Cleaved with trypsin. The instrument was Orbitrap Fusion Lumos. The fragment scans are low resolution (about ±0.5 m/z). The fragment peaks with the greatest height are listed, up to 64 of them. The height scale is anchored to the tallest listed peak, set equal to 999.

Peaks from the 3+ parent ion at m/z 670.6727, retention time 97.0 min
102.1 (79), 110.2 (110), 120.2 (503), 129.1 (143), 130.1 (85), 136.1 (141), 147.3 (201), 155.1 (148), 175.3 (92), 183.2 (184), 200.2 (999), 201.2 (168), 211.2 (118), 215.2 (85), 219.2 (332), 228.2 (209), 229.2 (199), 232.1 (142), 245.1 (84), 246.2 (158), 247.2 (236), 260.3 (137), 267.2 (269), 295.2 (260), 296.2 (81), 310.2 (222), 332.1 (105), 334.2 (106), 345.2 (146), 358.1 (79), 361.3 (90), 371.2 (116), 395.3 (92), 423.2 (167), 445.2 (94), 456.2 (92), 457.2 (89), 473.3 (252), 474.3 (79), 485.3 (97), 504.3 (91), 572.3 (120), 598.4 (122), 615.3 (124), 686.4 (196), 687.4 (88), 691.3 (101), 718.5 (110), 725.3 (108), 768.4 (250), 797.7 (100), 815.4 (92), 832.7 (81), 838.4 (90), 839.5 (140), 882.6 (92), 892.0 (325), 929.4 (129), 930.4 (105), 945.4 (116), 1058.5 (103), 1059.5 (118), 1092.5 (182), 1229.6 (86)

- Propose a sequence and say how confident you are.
  NISTYAMHFTNLLDELK
Conf.: 99%
Other possibilities: none in contention

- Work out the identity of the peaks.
  147.3 y_1 +K
260.3 y_2 +L
504.3 y_4 +DE
945.4 y_8
473.3 y_8^2
1092.5 y_9 +F
1229.6 y_10 +H
615.3 y_10^2
892.0 y_15^2
228.2 b_2 +NI
129.1 y_1-18
371.2 y_3-18
211.2 b_2-17
200.2 a_2
110.2 immonium H
120.2 immonium F
136.1 immonium Y

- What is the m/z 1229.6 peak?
  The annotation at m/z 1229.6 is y_10, which stands for the last 10 residues (HFTNLLDELK), charge 1+.

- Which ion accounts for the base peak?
  The peak at m/z 200.2 is assigned to a_2, which represents the first 2 residues (NI), charge 1+, minus CO.

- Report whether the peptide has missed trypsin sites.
  Zero missed sites.

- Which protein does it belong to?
  Uncharacterized protein (SPN3US_0022, G5DEB5), residues 55 to 71.